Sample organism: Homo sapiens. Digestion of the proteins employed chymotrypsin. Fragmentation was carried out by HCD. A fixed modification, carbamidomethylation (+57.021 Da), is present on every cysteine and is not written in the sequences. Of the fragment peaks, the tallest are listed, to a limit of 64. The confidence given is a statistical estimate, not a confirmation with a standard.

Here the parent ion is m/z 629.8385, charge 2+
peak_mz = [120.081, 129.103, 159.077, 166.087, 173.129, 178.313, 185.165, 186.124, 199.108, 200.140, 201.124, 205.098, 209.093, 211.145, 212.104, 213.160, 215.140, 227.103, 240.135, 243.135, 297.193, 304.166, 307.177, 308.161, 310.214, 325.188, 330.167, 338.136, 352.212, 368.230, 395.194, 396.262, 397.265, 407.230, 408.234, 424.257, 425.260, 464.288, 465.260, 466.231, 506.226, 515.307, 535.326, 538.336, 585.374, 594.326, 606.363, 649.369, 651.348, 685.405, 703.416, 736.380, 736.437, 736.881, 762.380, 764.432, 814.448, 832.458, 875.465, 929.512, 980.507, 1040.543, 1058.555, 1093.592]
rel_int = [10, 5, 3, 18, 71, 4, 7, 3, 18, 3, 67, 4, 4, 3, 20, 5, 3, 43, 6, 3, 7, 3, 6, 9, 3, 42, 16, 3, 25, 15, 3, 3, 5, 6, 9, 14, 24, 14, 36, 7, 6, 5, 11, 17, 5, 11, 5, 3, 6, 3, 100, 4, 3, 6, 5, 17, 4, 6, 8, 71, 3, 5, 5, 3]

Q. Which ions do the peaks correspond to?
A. 166.09: y1, 464.29: y4, 535.33: y5, 606.36: y6, 703.42: y7, 352.21: y7^2, 832.46: y8, 929.51: y9, 465.26: y9^2, 1058.56: y10, 201.12: b2, 330.17: b3, 980.51: b10, 1093.59: b11, 814.45: y8-H2O, 1040.54: y10-H2O, 173.13: a2, 186.12: internal KG, 199.11: internal EP-CO, 200.14: internal AK, 209.09: internal EP-H2O, 215.14: internal LE-CO, 227.10: internal EP, 240.14: internal PAA, 243.14: internal LE, 368.23: internal PAAK, 395.19: internal PEPA, 466.23: internal PEPAA, 538.34: internal PAAKGL, 594.33: internal PEPAAK, 120.08: imm(F)

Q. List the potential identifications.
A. SLEPEPAAKGLF [almost certain, 99%]

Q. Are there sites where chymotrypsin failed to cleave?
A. Cleavage did not occur after L2 and L11; the total is 2.

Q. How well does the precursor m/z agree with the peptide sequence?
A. Calc. m/z 629.8375, error +1.5 ppm.